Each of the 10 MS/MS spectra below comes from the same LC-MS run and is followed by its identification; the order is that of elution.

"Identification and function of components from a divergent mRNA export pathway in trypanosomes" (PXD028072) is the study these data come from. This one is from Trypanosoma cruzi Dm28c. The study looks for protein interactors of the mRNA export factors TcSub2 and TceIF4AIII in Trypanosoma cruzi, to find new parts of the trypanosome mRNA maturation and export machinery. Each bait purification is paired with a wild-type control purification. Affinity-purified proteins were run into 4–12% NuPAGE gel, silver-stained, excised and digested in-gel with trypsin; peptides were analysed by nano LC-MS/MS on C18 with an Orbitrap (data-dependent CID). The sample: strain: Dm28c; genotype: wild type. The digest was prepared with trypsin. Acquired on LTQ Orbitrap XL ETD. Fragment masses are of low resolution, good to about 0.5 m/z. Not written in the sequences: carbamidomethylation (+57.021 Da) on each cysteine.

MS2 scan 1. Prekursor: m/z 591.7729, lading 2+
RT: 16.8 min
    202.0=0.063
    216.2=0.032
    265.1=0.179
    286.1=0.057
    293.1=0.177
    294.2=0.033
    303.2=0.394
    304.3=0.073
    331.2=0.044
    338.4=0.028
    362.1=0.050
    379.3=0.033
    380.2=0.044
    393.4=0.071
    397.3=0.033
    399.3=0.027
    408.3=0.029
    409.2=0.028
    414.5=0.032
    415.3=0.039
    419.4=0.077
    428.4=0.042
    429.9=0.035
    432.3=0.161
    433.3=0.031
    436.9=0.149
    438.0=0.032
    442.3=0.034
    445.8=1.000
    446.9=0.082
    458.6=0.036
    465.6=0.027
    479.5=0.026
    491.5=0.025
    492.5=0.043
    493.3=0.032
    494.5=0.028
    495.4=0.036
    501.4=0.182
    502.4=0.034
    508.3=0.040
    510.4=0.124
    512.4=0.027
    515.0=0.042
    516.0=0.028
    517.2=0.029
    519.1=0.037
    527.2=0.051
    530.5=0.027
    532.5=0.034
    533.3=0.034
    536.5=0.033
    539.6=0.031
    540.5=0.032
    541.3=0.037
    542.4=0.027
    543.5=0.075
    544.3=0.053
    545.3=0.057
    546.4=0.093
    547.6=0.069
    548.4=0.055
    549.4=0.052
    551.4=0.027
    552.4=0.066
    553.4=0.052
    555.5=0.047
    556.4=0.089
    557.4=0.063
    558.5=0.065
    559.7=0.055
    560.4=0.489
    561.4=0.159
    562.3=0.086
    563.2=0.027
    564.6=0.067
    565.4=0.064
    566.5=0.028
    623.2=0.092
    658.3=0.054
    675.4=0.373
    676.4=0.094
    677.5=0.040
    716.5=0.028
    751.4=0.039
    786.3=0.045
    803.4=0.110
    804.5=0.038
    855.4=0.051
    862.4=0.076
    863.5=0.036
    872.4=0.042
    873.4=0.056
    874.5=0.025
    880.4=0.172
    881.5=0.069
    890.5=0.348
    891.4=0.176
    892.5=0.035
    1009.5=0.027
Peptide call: YESQDKEQR
How sure: very strong, 99%
Fragment ions:
a(2)+	265.1
y(2)-NH3+	286.1
b(2)+	293.1
y(2)+	303.2
b(3)-H2O+	362.1
b(3)+	380.2
y(3)+	432.3
y(3)+ isotope	433.3
y(7)-H2O++	436.9
y(7)++	445.8
y(8)-H2O++	501.4
b(4)+	508.3
y(8)++	510.4
y(4)+	560.4
y(4)+ isotope	561.4
b(5)+	623.2
y(5)-NH3+	658.3
y(5)+	675.4
y(5)+ isotope	676.4
b(6)+	751.4
y(6)+	803.4
y(6)+ isotope	804.5
b(7)-H2O+	862.4
y(7)-H2O+	872.4
y(7)-NH3+	873.4
y(7)-NH3+ isotope	874.5
b(7)+	880.4
b(7)+ isotope	881.5
y(7)+	890.5
y(7)+ isotope	891.4

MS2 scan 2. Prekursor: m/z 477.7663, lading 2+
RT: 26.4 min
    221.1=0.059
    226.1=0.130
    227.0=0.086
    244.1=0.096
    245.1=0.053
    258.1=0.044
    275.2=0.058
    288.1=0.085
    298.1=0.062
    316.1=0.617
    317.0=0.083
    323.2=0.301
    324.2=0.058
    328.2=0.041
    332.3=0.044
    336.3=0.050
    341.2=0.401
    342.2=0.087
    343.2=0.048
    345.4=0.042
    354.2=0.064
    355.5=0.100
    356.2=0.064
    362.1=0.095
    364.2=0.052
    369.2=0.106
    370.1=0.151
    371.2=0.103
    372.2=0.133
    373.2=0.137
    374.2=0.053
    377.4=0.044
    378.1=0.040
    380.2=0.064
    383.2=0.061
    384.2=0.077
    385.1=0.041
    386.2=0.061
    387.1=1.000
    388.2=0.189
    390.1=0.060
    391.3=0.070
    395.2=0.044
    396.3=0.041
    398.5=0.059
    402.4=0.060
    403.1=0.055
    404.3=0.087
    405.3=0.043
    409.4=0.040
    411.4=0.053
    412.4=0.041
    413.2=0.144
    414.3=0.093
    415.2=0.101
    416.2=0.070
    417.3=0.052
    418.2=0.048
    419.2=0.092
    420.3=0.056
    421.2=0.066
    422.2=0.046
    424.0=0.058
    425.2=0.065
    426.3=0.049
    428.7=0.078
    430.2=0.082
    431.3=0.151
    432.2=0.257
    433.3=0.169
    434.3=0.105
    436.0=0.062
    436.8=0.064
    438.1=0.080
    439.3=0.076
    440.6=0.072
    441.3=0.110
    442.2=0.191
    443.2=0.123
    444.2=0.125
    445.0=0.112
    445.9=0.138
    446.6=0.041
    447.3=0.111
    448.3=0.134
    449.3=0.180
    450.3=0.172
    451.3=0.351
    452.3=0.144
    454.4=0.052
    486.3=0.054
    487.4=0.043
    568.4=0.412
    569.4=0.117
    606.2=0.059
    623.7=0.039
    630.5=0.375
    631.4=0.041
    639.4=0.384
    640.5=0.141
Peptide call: [Acetyl]-SDAAVPPKK
How sure: very strong, 99%
Fragment ions:
y(2)+	275.2
a(3)+	288.1
b(3)-H2O+	298.1
b(3)+	316.1
y(3)+	372.2
b(4)+	387.1
b(4)+ isotope	388.2
y(8)++	413.2
y(5)+	568.4
y(5)+ isotope	569.4
y(6)+	639.4
y(6)+ isotope	640.5

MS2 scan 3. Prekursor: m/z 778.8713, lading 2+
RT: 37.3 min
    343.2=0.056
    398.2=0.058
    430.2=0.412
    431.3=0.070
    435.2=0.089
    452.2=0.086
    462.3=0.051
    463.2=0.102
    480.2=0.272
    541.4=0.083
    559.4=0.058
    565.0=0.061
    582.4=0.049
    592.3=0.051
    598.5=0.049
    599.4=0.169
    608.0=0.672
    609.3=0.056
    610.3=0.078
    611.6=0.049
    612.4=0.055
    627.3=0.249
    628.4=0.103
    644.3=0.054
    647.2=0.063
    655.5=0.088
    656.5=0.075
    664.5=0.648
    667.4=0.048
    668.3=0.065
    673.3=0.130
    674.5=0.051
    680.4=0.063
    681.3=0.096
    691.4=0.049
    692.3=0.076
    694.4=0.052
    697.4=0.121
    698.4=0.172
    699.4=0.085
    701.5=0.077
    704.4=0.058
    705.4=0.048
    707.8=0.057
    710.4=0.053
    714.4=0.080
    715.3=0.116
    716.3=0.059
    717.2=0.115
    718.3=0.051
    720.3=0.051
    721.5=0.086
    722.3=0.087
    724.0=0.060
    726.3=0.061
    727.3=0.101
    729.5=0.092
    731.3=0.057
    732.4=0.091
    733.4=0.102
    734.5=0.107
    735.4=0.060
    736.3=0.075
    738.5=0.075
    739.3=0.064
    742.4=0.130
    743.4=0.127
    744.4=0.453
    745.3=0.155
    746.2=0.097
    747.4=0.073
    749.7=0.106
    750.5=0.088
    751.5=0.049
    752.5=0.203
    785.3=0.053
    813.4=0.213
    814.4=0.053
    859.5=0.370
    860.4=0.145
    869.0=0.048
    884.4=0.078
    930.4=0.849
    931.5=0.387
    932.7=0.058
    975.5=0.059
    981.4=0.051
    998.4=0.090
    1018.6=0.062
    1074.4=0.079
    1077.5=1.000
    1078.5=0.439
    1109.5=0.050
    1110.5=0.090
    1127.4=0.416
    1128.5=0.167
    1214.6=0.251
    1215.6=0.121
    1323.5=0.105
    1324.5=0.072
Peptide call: NDLHFADANEPVSK
How sure: very strong, 99%
Fragment ions:
b(3)+	343.2
y(4)+	430.2
y(4)+ isotope	431.3
a(4)+	452.2
b(4)-H2O+	462.3
b(4)-NH3+	463.2
b(4)+	480.2
y(5)-H2O+	541.4
y(5)+	559.4
y(11)++	608.0
b(5)-H2O+	609.3
b(5)-NH3+	610.3
b(5)+	627.3
b(5)+ isotope	628.4
y(12)++	664.5
y(6)+	673.3
y(6)+ isotope	674.5
b(6)-H2O+	680.4
b(6)-NH3+	681.3
b(6)+	698.4
b(6)+ isotope	699.4
y(7)-H2O+	726.3
y(7)+	744.4
y(7)+ isotope	745.3
a(7)+	785.3
b(7)+	813.4
b(7)+ isotope	814.4
y(8)+	859.5
y(8)+ isotope	860.4
b(8)+	884.4
y(9)+	930.4
y(9)+ isotope	931.5
b(9)-NH3+	981.4
b(9)+	998.4
y(10)+	1077.5
y(10)+ isotope	1078.5
b(10)-H2O+	1109.5
b(10)-NH3+	1110.5
b(10)+	1127.4
b(10)+ isotope	1128.5
y(11)+	1214.6
y(11)+ isotope	1215.6
b(12)+	1323.5
b(12)+ isotope	1324.5

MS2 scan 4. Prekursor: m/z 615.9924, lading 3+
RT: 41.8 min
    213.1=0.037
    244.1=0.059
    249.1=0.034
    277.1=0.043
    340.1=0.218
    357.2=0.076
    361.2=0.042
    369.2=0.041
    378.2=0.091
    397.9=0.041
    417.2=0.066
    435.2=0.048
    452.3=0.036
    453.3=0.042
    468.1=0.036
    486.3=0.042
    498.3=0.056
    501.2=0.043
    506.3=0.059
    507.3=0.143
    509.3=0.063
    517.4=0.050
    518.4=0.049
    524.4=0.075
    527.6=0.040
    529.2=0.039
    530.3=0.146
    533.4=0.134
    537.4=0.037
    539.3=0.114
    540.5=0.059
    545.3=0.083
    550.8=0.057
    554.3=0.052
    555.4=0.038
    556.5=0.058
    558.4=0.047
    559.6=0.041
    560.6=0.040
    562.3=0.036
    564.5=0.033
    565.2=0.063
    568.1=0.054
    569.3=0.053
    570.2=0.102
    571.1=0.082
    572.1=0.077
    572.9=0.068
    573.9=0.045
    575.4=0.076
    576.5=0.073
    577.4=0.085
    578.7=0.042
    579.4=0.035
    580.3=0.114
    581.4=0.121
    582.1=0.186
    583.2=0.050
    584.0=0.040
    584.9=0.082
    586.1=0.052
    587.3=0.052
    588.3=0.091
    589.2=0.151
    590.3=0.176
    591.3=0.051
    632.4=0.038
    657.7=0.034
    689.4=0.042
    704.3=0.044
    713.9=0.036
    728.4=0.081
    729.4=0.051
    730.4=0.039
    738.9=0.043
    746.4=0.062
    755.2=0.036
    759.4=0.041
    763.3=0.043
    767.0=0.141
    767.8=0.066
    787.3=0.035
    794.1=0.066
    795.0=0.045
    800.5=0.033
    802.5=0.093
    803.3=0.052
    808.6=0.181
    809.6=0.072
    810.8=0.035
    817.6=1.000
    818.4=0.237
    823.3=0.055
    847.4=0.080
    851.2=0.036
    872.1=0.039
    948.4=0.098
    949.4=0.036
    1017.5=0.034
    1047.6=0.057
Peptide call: VLTGVKPLEDGM[Oxidation]GGDTLK
How sure: very strong, 99%
Fragment ions:
y(5)+	533.4
b(6)-NH3+	581.4
y(6)+	590.3
y(6)+ isotope	591.3
y(15)++	767.0
b(8)+	808.6
b(8)+ isotope	809.6
y(16)++	817.6

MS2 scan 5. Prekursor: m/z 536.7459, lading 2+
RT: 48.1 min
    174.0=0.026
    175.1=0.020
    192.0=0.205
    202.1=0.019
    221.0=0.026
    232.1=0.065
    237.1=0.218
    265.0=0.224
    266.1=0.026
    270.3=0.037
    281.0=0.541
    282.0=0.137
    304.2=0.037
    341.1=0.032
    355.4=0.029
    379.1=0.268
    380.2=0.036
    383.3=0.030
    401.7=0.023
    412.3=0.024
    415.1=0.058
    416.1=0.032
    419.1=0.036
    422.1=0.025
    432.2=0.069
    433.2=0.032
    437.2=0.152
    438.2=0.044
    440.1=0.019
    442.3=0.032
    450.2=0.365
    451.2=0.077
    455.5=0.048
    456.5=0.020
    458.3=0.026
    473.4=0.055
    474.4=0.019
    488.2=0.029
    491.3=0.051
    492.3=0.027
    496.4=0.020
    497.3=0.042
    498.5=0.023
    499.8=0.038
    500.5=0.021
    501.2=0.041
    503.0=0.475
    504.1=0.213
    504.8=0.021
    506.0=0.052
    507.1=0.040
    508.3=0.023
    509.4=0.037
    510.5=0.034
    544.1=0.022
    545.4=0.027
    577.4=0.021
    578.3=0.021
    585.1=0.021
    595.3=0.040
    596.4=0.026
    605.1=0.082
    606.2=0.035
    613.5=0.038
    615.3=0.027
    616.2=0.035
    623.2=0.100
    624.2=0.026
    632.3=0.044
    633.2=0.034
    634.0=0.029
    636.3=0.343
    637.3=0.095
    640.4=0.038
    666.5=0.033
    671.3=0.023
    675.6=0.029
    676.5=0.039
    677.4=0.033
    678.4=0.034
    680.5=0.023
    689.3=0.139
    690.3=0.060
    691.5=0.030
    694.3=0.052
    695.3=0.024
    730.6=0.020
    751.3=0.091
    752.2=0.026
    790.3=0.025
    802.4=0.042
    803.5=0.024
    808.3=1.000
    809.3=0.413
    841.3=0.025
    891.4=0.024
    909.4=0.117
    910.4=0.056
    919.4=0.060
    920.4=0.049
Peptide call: YTGDWAFGR
How sure: very strong, 99%
Fragment ions:
y(1)+	175.1
y(2)+	232.1
a(2)+	237.1
b(2)+	265.0
b(3)-H2O+	304.2
y(3)+	379.1
y(3)+ isotope	380.2
b(4)-H2O+	419.1
b(4)+	437.2
b(4)+ isotope	438.2
y(4)+	450.2
y(4)+ isotope	451.2
b(5)-H2O+	605.1
b(5)-H2O+ isotope	606.2
b(5)+	623.2
b(5)+ isotope	624.2
y(5)+	636.3
y(5)+ isotope	637.3
b(6)+	694.3
b(6)+ isotope	695.3
y(6)+	751.3
y(6)+ isotope	752.2
y(7)-H2O+	790.3
y(7)+	808.3
y(7)+ isotope	809.3
b(7)+	841.3
y(8)-H2O+	891.4
y(8)+	909.4
y(8)+ isotope	910.4

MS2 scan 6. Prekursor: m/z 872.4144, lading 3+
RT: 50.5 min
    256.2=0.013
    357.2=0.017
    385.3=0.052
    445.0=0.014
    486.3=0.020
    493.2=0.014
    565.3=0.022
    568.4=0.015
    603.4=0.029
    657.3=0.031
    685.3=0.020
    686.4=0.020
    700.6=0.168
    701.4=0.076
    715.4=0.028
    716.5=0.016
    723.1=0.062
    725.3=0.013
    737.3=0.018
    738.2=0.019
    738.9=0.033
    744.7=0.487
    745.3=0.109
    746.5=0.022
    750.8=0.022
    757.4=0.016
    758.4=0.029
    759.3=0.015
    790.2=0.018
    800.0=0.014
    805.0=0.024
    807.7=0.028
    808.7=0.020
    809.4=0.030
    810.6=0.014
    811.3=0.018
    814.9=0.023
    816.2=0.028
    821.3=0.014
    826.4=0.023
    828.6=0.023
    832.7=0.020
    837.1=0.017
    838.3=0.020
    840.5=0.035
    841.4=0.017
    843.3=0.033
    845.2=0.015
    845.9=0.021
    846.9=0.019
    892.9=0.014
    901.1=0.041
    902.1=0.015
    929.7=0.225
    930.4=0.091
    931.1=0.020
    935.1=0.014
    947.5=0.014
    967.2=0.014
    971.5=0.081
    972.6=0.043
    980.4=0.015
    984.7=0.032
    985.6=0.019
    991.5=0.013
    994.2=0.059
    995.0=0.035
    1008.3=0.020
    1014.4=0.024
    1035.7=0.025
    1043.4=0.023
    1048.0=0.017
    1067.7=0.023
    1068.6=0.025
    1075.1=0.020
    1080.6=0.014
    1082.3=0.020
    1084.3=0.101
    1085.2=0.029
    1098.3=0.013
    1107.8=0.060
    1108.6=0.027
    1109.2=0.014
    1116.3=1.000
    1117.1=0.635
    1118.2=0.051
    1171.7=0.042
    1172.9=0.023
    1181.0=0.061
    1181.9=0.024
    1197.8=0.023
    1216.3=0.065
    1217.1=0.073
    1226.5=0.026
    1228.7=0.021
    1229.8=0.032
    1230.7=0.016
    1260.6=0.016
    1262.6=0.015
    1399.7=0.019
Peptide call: ALAEPFEGGEDATVSGLPHTNDIM[Oxidation]K
How sure: very strong, 99%
Fragment ions:
b(4)+	385.3
y(21)+++	744.7
b(7)+	758.4
b(7)+ isotope	759.3
y(15)++	807.7
y(18)++	929.7
y(8)+	971.5
y(8)+ isotope	972.6
y(9)+	1084.3
y(9)+ isotope	1085.2
y(21)++ or b(11)+	1116.3
y(11)+	1228.7

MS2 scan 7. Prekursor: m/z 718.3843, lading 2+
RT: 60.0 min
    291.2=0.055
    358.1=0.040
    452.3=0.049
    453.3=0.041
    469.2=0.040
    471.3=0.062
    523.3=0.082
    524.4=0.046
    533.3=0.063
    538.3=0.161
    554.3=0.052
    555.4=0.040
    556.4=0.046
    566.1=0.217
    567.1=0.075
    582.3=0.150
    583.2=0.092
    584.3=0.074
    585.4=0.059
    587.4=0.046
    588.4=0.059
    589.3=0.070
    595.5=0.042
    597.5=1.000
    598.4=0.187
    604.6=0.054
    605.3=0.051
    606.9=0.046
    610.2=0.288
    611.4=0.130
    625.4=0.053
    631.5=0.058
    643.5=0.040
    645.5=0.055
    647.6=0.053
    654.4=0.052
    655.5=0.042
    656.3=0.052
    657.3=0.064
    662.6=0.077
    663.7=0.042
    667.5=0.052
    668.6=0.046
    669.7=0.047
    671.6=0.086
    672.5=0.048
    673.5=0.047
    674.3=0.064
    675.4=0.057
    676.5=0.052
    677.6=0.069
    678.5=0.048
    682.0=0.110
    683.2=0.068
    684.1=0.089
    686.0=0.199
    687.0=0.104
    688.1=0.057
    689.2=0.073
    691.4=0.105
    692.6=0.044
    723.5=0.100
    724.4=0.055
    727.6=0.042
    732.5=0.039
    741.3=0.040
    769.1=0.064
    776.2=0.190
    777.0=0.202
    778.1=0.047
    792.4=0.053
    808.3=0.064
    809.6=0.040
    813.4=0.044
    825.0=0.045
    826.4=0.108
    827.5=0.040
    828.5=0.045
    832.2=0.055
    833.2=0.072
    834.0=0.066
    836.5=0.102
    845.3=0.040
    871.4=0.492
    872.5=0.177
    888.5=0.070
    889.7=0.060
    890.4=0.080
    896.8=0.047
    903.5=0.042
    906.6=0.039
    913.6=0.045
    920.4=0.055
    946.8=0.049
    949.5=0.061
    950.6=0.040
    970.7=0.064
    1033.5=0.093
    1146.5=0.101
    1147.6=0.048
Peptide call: ELPM[Oxidation]LLISAYNR
How sure: very strong, 99%
Fragment ions:
y(3)+	452.3
b(4)-H2O+	469.2
y(4)+	523.3
b(5)-H2O+	582.3
y(10)++	597.5
y(5)+	610.2
y(5)+ isotope	611.4
y(6)+	723.5
y(6)+ isotope	724.4
b(7)+	826.4
b(7)+ isotope	827.5
y(7)+	836.5
b(8)+	913.6
y(8)+	949.5
y(8)+ isotope	950.6

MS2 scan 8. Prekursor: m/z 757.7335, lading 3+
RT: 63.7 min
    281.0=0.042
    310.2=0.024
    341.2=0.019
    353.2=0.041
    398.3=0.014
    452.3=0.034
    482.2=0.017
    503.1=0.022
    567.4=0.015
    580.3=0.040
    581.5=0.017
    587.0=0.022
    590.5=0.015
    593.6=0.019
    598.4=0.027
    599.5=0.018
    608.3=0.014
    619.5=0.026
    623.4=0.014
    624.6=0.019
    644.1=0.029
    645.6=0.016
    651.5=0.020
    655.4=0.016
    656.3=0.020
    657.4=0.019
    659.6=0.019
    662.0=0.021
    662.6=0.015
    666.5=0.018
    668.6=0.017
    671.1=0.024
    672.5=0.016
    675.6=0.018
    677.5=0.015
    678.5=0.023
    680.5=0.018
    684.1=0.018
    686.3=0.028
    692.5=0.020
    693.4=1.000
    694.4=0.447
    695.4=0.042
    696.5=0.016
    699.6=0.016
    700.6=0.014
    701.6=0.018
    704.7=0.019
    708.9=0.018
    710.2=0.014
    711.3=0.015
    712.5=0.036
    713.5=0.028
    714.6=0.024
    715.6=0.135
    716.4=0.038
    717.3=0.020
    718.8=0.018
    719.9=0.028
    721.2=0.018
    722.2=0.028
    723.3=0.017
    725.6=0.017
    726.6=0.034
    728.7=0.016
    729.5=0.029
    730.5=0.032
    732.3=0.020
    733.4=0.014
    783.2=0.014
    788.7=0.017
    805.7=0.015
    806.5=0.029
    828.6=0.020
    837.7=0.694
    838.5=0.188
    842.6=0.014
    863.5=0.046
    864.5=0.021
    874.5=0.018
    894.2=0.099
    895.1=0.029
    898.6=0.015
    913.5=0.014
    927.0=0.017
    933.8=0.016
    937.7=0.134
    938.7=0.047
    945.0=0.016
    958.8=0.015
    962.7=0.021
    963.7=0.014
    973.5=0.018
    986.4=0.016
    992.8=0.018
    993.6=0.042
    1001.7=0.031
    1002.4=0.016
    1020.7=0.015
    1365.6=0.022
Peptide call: LGVQSIPFPEQLVMIHGDYK
How sure: very strong, 99%
Fragment ions:
y(2)+	310.2
b(6)-H2O+	580.3
b(6)-H2O+ isotope	581.5
b(6)+	598.4
y(12)++	715.6
y(14)++	837.7
y(7)+	863.5
y(7)+ isotope	864.5
y(15)++	894.2
y(16)++	937.7
y(17)++	1001.7

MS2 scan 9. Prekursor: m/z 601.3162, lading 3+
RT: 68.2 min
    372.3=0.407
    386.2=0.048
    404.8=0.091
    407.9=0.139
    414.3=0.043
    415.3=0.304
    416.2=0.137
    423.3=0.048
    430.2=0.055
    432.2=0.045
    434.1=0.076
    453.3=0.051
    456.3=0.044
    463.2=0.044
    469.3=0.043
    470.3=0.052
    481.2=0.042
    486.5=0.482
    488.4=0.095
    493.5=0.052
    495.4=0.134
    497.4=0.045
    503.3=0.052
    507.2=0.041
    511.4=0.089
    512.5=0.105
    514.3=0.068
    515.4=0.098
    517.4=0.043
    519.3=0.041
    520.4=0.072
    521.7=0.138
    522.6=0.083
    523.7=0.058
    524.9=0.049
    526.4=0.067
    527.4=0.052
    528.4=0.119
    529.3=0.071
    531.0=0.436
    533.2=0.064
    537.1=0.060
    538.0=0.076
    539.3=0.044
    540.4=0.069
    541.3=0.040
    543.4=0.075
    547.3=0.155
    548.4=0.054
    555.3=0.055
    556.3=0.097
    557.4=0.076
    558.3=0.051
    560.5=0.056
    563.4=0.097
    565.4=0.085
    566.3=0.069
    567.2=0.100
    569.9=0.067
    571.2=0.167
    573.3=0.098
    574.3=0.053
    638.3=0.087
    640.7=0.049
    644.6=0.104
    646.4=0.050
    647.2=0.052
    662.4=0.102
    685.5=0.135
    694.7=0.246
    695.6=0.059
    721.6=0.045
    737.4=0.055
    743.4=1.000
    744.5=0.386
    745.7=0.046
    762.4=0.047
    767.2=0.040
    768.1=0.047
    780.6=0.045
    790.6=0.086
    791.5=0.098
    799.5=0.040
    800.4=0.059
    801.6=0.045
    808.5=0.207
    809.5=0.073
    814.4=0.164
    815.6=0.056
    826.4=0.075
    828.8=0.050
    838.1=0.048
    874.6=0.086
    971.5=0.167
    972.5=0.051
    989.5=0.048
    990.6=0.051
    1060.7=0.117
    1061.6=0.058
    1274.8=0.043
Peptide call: GASDALFVLEGDVLPGNK
How sure: strong, 90%
Fragment ions:
y(4)+	415.3
y(5)-NH3+	511.4
y(10)-H2O++	512.5
b(6)+	515.4
y(10)++	521.7
y(5)+	528.4
b(11)++	531.0
y(11)++	571.2
b(13)++	638.3
y(12)++	644.6
b(7)+	662.4
b(14)-H2O++	685.5
b(14)++	694.7
y(8)+	799.5
b(9)+	874.6
b(11)+	1060.7
b(11)+ isotope	1061.6
b(13)+	1274.8

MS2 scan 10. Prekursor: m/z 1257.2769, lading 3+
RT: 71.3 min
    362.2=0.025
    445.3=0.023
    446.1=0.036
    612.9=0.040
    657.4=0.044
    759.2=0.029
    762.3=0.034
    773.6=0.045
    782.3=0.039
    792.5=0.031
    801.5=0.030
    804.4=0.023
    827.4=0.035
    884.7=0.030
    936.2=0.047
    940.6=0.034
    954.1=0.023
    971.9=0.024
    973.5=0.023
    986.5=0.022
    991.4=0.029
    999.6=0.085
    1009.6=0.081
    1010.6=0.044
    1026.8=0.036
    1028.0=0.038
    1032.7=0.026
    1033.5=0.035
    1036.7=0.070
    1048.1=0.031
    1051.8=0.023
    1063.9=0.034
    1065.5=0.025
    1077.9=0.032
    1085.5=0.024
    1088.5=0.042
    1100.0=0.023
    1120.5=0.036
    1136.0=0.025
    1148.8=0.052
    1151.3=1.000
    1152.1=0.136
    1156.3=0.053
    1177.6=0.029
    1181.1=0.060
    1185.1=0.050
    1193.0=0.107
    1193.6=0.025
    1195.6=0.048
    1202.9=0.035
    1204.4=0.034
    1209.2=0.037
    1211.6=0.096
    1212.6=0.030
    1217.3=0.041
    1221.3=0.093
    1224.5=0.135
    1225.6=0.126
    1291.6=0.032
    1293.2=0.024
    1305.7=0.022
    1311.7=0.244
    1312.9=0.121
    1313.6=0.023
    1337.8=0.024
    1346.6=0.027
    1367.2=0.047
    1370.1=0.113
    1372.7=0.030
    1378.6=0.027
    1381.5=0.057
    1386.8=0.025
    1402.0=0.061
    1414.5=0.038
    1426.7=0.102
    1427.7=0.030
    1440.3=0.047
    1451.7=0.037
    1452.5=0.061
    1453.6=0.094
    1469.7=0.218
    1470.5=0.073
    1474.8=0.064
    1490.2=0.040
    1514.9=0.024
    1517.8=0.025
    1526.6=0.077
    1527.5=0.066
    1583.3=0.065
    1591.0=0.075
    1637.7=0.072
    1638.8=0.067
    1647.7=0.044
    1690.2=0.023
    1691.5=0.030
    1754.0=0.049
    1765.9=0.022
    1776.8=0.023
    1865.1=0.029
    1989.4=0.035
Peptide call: LAEYIQSINNCYPPEIVQYYSPQYAQTFLEK
How sure: strong, 90%
Fragment ions:
y(8)+	999.6
b(9)+	1032.7
y(19)++	1151.3
b(20)-H2O++	1221.3
y(10)+	1224.5
y(10)+ isotope	1225.6
y(11)+	1311.7
y(22)++	1370.1
y(23)++	1426.7
b(12)-H2O+	1451.7
b(12)+	1469.7
b(12)+ isotope	1470.5
y(12)+	1474.8
y(13)+	1637.7
y(13)+ isotope	1638.8
b(28)++	1691.5
y(14)+	1765.9
y(15)+	1865.1